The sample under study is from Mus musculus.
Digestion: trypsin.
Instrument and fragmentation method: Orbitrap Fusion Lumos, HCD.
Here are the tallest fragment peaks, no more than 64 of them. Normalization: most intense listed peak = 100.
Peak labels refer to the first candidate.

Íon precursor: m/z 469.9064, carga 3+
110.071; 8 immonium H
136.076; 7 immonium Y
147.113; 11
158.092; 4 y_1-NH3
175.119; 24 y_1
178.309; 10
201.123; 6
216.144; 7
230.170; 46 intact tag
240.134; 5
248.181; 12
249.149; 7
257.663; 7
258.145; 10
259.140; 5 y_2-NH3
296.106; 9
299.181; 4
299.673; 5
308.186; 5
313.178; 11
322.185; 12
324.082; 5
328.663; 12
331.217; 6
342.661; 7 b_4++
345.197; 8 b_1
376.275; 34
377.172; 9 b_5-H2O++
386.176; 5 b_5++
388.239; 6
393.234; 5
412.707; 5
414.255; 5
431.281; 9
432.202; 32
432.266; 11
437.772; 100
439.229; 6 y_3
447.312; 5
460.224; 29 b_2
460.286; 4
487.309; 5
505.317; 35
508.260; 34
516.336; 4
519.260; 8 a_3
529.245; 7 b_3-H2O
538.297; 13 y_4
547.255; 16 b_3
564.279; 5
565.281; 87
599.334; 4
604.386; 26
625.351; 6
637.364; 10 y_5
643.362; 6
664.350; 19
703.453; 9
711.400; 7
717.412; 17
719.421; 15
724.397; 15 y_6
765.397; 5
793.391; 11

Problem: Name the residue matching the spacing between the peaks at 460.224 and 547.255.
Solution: Subtraction gives 87.031, which matches the residue mass of serine (S) (87.032).

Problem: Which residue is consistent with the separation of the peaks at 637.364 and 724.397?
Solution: Spacing 87.033 -> serine (S), residue mass 87.032.

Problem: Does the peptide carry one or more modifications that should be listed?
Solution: Yes, it is modified: a TMT 6/10/11-plex tag on the N-terminus.

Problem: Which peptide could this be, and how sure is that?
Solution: (tmt)-DDSHSVVYTR (99%)

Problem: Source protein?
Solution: Amino acid transporter heavy chain SLC3A1 (Slc3a1, Q91WV7), residues 574 to 583.